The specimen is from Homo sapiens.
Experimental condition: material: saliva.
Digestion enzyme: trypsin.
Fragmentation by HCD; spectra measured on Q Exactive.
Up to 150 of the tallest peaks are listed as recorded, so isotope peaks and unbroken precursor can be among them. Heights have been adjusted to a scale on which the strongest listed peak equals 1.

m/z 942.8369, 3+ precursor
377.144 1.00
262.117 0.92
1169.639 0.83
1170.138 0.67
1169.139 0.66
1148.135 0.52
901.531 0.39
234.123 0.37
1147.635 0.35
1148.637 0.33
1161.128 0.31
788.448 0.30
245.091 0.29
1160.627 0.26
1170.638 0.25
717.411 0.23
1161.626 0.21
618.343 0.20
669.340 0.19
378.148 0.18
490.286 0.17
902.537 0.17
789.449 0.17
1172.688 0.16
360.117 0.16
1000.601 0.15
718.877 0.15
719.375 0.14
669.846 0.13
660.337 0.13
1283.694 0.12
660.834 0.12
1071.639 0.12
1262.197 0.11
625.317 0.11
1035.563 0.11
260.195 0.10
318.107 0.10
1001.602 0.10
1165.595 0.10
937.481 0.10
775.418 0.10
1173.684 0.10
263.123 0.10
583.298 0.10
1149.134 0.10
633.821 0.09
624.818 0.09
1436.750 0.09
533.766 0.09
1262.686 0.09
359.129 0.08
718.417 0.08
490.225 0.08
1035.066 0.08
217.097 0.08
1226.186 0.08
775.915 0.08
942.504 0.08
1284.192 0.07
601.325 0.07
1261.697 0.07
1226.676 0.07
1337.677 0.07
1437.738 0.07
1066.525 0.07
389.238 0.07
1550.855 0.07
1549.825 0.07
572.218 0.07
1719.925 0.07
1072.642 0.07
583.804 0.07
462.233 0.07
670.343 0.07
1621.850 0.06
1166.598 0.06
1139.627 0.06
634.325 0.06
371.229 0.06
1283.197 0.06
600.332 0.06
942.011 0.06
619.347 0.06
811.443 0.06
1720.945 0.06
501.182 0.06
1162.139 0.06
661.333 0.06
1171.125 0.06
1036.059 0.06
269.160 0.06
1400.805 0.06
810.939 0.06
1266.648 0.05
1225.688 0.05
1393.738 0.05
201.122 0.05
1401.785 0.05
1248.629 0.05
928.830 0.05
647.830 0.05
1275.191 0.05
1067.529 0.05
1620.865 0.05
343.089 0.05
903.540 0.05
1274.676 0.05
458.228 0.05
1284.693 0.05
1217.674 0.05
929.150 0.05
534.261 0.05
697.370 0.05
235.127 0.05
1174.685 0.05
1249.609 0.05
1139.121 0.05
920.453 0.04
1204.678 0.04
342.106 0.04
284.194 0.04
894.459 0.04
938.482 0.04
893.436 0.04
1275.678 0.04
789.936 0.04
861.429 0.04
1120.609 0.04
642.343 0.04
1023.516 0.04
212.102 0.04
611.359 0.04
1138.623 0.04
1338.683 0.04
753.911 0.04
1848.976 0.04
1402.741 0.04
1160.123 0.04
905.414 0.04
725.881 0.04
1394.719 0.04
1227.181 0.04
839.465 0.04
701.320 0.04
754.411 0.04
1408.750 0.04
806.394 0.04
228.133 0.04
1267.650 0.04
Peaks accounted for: y2 +LK at 260.195 | y3 +E at 389.238 | y4 +T at 490.286 | y5 +Q at 618.343 | y6 +V at 717.411 | y7 +A at 788.448 | y8 +L at 901.531 | y9 +V at 1000.601 | y10 +A at 1071.639 | y11 +T at 1172.688 | y13 +EV at 1400.805 | y19^2 at 1035.066 | y20^2 +K[Carbamyl] at 1120.609 | y21^2 +P at 1169.139 | y22^2 +I at 1225.688 | y23^2 +D at 1283.197 | b2 +NF at 262.117 | b3 +D at 377.144 | b4 +I at 490.225 | y3-H2O at 371.229 | y5-H2O at 600.332 | y5-NH3 at 601.325 | y21-NH3^2 at 1160.627 | y23-NH3^2 at 1274.676 | b2-NH3 at 245.091 | b3-H2O at 359.129 | b3-NH3 at 360.117 | b11-NH3^2 at 647.830 | a2 at 234.123 | a4 at 462.233 | int(VT) at 201.122 | int(PN) at 212.102 | int(VQ) at 228.133 | int(PK[Carbamyl]) at 269.160 | int(AVL) at 284.194 | int(PK[Carbamyl]SVR) at 611.359 | a2 M+1 at 235.127 | b2 M+1 at 263.123 | b3 M+1 at 378.148 | y5 M+1 at 619.347 | y6 M+1 at 718.417 | y7 M+1 at 789.449 | y8 M+1 at 902.537 | y8 M+2 at 903.540 | y9 M+1 at 1001.602 | y19^2 M+1 at 1035.563 | y19^2 M+2 at 1036.059 | y10 M+1 at 1072.642 | y21-NH3^2 M+1 at 1161.128 | y21-NH3^2 M+2 at 1161.626 | y21^2 M+1 at 1169.639 | y21^2 M+2 at 1170.138 | y21^2 M+3 at 1170.638 | y11 M+1 at 1173.684 | y11 M+2 at 1174.685 | y22^2 M+1 at 1226.186 | y23^2 M+1 at 1283.694 | y23^2 M+2 at 1284.192 | y23^2 M+3 at 1284.693
Peptide: NFDIPK[Carbamyl]SVRPNDEVTAVLAVQTELK
Conf.: good
Formula: C124H204N34O41
Matched intensity: 60%
Cleavages seen: 16 of 24
Source protein: Prolactin-inducible protein (PIP, P12273)
Location: 39-63
Order not fixed by the main ion series: N1-F2, S7-D12, E13-V14, L24-K25